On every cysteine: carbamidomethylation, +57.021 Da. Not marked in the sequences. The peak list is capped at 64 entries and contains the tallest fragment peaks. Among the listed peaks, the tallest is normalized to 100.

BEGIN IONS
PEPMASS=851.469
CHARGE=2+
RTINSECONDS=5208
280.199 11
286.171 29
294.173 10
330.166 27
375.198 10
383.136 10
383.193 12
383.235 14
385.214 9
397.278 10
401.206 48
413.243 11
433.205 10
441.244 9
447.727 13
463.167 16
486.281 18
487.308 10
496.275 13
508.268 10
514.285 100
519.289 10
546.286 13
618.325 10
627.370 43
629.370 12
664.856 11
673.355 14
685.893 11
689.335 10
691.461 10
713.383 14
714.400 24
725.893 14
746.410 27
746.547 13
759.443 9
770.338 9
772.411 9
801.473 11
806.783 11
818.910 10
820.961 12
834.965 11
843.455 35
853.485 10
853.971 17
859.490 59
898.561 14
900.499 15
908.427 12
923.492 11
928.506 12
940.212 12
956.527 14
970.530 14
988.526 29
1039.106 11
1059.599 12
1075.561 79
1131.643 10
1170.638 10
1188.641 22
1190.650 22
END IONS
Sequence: AITDLISELSLLEER
Match probability: 0.99
Formula: C74H128N18O27; Theoretical neutral mass: 1700.9196 Da; Intensity explained: 54%; Backbone bonds with an ion: 9 of 14; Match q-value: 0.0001; Peptide ends: one end was not made by the enzyme; Residues the ladder does not order: A1-T3, S10-L11, E13-R15
Peaks accounted for:
- 286.171: b3
- 330.166: internal ITD
- 383.193: b4-18
- 401.206: b4
- 433.205: y3
- 496.275: b5-18
- 514.285: b5
- 546.286: y4
- 627.370: b6
- 714.400: b7
- 746.410: y6
- 843.455: b8
- 859.490: y7
- 956.527: b9
- 970.530: y8-18
- 988.526: y8
- 1075.561: y9
- 1170.638: y10-18
- 1188.641: y10

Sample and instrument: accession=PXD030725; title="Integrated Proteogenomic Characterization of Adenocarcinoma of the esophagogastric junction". Taxon: Homo sapiens. Sample details: material: esophagogastric junction tissue. The enzyme used for digestion was trypsin. MS used: autoflex.